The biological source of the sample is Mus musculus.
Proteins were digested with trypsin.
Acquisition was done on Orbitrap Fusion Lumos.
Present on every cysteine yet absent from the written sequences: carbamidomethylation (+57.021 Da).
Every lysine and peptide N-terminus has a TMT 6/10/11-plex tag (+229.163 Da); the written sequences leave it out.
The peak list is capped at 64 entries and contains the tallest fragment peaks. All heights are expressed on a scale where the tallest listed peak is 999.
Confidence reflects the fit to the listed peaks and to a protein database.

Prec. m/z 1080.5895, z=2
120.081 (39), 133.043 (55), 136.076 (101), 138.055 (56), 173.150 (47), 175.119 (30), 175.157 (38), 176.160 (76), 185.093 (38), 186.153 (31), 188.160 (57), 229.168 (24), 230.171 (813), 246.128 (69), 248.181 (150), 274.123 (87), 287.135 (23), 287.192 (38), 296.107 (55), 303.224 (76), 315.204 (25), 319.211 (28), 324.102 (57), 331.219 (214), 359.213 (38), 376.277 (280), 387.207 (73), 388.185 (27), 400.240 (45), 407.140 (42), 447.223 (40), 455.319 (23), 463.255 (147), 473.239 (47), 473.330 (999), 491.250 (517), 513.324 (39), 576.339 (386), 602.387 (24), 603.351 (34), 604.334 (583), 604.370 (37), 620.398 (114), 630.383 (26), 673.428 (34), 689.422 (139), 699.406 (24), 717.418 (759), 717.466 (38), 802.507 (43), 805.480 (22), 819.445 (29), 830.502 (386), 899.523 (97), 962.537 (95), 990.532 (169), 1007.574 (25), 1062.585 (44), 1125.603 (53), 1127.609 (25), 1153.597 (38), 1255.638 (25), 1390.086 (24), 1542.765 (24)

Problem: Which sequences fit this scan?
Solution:
- TCLLICYTTNAFPK (confidence 99%)

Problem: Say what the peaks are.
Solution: {"y1+": 376.277, "y2+": 473.330, "y3+": 620.398, "y5+": 805.480, "y7+": 1007.574, "b1+": 331.219, "b2+": 491.250, "b3+": 604.334, "b4+": 717.418, "b5+": 830.502, "b6+": 990.532, "b7+": 1153.597, "y2-H2O+": 455.319, "y3-H2O+": 602.387, "y4-H2O+": 673.428, "b2-H2O+": 473.239, "b4-H2O+": 699.406, "a1+": 303.224, "a2+": 463.255, "a3+": 576.339, "a4+": 689.422, "a5+": 802.507, "a6+": 962.537, "a7+": 1125.603, "int(CL-CO)": 246.128, "int(CL)": 274.123, "int(TNA)": 287.135, "int(CY-CO)": 296.107, "int(CY)": 324.102, "int(CLL)": 387.207, "int(TTNA)": 388.185, "immonium F": 120.081, "immonium C(cam)": 133.043, "immonium Y": 136.076, "whole tag": 230.171}

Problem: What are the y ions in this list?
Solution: y1, y2, y3, y5 and y7.